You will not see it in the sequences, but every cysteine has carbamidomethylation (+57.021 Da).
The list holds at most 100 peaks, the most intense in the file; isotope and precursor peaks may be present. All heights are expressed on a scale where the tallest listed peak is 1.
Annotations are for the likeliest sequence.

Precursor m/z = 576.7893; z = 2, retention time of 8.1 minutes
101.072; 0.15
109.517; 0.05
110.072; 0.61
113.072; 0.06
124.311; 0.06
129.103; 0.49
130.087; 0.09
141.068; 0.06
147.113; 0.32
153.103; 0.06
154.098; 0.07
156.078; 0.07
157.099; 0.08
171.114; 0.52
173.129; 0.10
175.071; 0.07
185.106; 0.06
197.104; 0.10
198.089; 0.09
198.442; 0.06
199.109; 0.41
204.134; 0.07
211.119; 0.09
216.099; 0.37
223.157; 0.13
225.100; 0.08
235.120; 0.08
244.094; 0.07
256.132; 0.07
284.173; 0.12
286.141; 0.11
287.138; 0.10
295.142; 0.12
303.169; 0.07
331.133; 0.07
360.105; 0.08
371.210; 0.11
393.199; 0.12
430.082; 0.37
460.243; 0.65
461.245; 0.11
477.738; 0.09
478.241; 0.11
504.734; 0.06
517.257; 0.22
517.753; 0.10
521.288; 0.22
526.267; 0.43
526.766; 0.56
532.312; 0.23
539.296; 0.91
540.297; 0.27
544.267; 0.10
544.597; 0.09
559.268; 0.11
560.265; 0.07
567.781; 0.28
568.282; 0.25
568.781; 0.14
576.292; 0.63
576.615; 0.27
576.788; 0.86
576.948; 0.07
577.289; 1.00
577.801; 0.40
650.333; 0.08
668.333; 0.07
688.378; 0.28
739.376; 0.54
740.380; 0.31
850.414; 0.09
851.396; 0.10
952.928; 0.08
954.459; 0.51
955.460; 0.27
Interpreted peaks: 101.07 (immonium Q), 110.07 (immonium H), 129.10 (y1-H2O), 130.09 (y1-NH3), 147.11 (y1), 171.11 (a2), 197.10 (int(SH-CO)), 198.09 (int(SQ-H2O)), 199.11 (b2), 216.10 (int(SQ)), 225.10 (int(SH)), 256.13 (int(PAS)), 284.17 (y2), 286.14 (b3), 287.14 (int(SQA)), 371.21 (y3), 477.74 (y9^2), 517.26 (y10-H2O^2), 521.29 (y5-H2O), 526.27 (y10^2), 526.77 (y10^2 13C), 539.30 (y5), 540.30 (y5 13C), 567.78 (precursor-H2O^2), 568.28 (precursor-H2O^2 13C), 568.78 (precursor-H2O^2 13C2), 576.79 (precursor^2), 577.29 (precursor^2 13C), 650.33 (y6-H2O), 668.33 (y6), 739.38 (y7), 740.38 (y7 13C), 850.41 (y8-NH3), 851.40 (b9-H2O), 954.46 (y9), 955.46 (y9 13C)
Candidates, best first:
- TPSQAEPASHK (confident)
Formula: C48H77N15O18; Precursor mass error: +6.0 ppm; Cleavages seen: 9 of 10; Protein match: Acetyl-CoA carboxylase 2 (ACACB, O00763); Location: 70-80; Taxon: Homo sapiens; Measured neutral mass: 1151.564 Da

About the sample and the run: The sample was taken from Homo sapiens. Sample conditions: method: Q Exactive, LC-MS/MS. Proteins were subjected to digestion with trypsin. Fragmentation used: HCD.